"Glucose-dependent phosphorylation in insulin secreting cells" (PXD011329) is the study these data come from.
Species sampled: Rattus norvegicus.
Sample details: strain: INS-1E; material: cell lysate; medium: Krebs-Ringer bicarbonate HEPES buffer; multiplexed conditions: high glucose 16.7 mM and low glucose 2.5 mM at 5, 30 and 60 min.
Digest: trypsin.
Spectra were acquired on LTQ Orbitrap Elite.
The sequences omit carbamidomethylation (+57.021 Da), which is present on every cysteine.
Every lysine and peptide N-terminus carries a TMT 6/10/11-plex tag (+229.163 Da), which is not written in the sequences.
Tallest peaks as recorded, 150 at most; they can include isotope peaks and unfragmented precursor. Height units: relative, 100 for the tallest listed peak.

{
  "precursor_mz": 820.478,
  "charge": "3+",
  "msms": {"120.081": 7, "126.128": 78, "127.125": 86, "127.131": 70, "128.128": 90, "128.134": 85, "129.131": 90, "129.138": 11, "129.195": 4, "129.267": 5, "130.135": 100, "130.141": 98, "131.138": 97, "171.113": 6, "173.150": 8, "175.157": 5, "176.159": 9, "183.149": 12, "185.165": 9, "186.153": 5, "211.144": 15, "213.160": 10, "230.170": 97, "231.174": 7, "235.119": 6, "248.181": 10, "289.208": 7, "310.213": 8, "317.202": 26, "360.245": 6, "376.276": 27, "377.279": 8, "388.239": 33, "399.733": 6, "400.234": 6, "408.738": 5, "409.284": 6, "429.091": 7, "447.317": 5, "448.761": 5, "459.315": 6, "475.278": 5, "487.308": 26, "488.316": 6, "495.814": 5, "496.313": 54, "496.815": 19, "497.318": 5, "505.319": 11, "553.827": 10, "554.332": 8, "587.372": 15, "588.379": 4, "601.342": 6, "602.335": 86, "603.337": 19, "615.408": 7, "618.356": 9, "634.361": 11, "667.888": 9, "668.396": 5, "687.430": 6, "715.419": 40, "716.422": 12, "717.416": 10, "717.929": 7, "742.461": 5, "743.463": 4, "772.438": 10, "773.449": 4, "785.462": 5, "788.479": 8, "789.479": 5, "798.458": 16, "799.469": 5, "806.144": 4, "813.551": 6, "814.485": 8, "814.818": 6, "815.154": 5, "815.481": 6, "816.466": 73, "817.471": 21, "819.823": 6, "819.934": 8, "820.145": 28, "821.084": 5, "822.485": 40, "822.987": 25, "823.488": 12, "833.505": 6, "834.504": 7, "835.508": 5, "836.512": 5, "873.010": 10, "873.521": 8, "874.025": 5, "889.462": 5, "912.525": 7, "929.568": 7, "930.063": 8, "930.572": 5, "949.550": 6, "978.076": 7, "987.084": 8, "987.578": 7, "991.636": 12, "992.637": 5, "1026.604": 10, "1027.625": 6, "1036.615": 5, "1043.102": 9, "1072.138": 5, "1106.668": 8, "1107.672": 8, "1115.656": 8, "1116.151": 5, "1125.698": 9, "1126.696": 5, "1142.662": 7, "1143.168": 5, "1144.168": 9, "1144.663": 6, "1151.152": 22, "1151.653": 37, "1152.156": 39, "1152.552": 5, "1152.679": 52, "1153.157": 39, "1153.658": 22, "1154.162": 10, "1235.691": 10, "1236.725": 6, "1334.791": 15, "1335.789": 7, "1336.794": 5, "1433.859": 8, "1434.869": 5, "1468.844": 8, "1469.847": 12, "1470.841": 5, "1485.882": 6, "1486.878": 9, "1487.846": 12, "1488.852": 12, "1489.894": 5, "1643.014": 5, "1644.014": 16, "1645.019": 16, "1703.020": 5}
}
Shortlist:
  SAVDLTPIVVEDKEEK, 99%
Modified residues: only the fixed ones
Matched intensity: 65%
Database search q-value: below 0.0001
Precursor neutral mass: 2458.412 Da
Order not fixed by the main ion series: P7-I8
Assignments: 130.135: reporter ion, 130.141: reporter ion, 131.138: reporter ion, 230.170: intact tag, 129.131: reporter ion, 128.128: reporter ion, 127.125: reporter ion, 602.335: b4, 128.134: reporter ion, 126.128: reporter ion, 816.466: b6, 127.131: reporter ion, 496.313: y4^2, 715.419: b5, 822.485: y10^2, 388.239: b2, 376.276: y1, 487.308: b3, 317.202: b1, 822.987: y10^2 M+1, 817.471: b6 M+1, 496.815: y4^2 M+1, 603.337: b4 M+1, 798.458: b6-H2O, 211.144: int(PI), 823.488: y10^2 M+2, 183.149: int(PI-CO), 716.422: b5 M+1, 634.361: y3, 505.319: y2, 129.138: reporter ion, 873.010: y11^2, 1235.691: y6, 553.827: y5^2, 717.416: y8^2, 1026.604: b8, 213.160: int(IV), 185.165: int(IV-CO), 667.888: y7^2, 377.279: y1 M+1, 554.332: y5^2 M+1, 310.213: int(PIV), 231.174: intact tag M+1, 289.208: a1, 488.316: b3 M+1, 360.245: a2, 409.284: int(PIVV), 171.113: int(AV), 459.315: a3, 497.318: y4^2 M+2, 668.396: y7^2 M+1